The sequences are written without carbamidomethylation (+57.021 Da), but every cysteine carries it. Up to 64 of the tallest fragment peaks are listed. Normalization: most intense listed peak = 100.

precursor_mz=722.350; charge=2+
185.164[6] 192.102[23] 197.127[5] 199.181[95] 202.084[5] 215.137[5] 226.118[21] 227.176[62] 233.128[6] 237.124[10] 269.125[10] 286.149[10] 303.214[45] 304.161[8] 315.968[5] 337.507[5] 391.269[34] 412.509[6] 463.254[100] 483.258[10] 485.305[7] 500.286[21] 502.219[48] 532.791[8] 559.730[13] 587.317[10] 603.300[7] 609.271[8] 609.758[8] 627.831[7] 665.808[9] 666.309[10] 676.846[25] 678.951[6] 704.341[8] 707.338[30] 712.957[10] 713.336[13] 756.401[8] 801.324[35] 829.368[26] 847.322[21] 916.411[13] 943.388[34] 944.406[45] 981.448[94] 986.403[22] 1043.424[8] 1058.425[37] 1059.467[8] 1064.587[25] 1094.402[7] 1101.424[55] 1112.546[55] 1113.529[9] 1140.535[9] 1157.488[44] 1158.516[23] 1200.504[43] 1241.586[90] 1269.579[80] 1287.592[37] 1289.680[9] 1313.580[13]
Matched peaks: 197.13 is PV internal | 199.18 is a2+ | 227.18 is b2+ | 286.15 is y2-H2O+ | 304.16 is y2+ | 463.25 is b4+ | 483.26 is y4-NH3+ | 500.29 is y4+ | 559.73 is y9++ | 587.32 is y5+ | 609.27 is y10++ | 665.81 is y11++ | 666.31 is y11++ iso1 | 713.34 is p-H2O++ | 944.41 is b8+ | 981.45 is y8+ | 1101.42 is y9-NH3+ | 1112.55 is a10+ | 1140.54 is b10+ | 1200.50 is y10-NH3+ | 1241.59 is a11+ | 1269.58 is b11+ | 1313.58 is y11-NH3+
Peptide matches:
1. LLVDACYSPVER with a sodium ion in place of a proton (+21.982 Da) (unlocalised) [90%]
Observed mass: 1442.685 Da

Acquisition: Conditions of this sample: organism: Escherichia coli prey with Bdellovibrio bacteriovorus predator; strain: B. bacteriovorus HD100 Δbd0875 on E. coli S17-1; material: empty bdelloplasts enriched by Percoll gradient; genotype: predator deletion of bd0875 (MIDAS adhesin). The digest was prepared with trypsin. MS2 spectra: HCD, acquired on Q Exactive.